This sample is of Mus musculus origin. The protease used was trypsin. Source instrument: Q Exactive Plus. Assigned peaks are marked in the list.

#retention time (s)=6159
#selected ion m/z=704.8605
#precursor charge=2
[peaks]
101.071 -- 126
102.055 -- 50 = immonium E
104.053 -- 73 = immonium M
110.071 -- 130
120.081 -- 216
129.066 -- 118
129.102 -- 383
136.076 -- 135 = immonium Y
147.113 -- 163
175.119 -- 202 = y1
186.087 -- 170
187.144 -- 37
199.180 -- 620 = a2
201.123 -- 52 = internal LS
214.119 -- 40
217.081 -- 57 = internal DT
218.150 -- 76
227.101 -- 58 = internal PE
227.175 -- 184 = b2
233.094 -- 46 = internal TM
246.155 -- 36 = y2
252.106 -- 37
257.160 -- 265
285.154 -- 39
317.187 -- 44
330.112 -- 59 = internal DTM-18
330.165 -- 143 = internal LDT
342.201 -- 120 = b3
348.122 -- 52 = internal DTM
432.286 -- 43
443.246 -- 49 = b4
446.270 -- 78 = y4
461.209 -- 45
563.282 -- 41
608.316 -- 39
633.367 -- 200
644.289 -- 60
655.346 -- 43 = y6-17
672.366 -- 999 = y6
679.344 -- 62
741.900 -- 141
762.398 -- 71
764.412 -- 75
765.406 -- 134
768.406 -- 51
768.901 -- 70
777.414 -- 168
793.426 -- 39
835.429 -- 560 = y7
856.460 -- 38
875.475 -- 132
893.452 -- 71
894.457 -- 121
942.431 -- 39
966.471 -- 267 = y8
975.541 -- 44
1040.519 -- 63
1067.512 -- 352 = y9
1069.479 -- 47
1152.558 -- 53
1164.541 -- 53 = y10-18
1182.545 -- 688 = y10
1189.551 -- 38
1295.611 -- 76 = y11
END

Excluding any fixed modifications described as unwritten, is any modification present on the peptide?
Negative.

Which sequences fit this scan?
ILDTMYPELSAR
Conf.: very high, 99%
Alternatives: none found